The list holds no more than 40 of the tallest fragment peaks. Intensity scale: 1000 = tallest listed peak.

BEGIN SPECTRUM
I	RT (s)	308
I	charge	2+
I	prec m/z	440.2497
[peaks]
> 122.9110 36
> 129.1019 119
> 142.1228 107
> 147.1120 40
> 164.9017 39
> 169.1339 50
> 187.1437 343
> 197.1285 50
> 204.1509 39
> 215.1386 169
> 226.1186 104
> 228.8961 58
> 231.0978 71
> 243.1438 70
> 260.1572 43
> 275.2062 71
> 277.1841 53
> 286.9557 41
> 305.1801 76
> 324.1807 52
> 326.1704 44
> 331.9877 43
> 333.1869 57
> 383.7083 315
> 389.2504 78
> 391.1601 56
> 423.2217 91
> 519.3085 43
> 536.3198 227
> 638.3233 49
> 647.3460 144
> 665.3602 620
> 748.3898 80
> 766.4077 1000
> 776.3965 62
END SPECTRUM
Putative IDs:
1. ITEFNKK (confidence 0.99)
PTMs: none; Calculated mass: 878.4862 Da; Precursor mass error: -1.5 ppm; Share of listed intensity explained: 79%; Cleavages seen: 6 of 6; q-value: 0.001; Source protein: Orotidine 5'-phosphate decarboxylase (pyrF, A0A4P9C8T6); Location: 41-47; Order not shown by the fragments: none
Peak annotations: y1-H2O = 129.1019, y1 = 147.1120, a2 = 187.1437, b2-H2O = 197.1285, b2 = 215.1386, internal-TE = 231.0978, internal-NK = 243.1438, y2 = 275.2062, y5-H2O 2+ = 324.1807, b3-H2O = 326.1704, y5 2+ = 333.1869, y6 2+ = 383.7083, y3 = 389.2504, internal-EFN = 391.1601, y4 = 536.3198, y5-H2O = 647.3460, y5 = 665.3602, y6-H2O = 748.3898, y6 = 766.4077

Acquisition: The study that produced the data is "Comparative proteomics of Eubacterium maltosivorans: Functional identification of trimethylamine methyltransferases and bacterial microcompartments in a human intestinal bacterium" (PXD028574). Source organism: Eubacterium maltosivorans. Conditions of this sample: material: cells; medium: basal medium with 2.5 g/L peptone and 2.5 g/L yeast extract; treatment: betaine; dose: 20 mM; time: late exponential phase. Cleaved with trypsin. For these measurements the instrument was Orbitrap Exploris 480 and fragmentation was done by HCD.